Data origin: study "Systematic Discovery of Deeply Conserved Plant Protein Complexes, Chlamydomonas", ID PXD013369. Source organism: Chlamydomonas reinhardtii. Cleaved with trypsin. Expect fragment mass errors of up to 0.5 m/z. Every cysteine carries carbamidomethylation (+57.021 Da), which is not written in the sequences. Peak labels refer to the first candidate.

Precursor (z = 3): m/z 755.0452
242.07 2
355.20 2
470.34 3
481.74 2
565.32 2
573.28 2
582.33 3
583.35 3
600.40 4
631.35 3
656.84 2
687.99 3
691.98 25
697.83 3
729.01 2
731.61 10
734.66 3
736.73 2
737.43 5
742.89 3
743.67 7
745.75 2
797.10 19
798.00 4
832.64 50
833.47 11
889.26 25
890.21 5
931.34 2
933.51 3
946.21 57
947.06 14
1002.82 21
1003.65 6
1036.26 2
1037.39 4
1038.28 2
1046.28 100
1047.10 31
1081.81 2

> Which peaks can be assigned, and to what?
470.34 -> b5-17; 481.74 -> y7(2+); 573.28 -> y4; 583.35 -> b6-17; 600.40 -> b6; 687.99 -> y11(2+); 691.98 -> y18-18(3+); 731.61 -> y12(2+); 797.10 -> y13(2+); 832.64 -> y14(2+); 889.26 -> y15(2+); 946.21 -> y16(2+); 1002.82 -> y17(2+); 1046.28 -> y18(2+)

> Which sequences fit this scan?
TASLNLAMSIVAETCKPWDR [confident]

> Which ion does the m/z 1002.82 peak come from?
m/z 1002.82 corresponds to y17(2+), i.e. the last 17 residues (LNLAMSIVAETCKPWDR), charge 2+.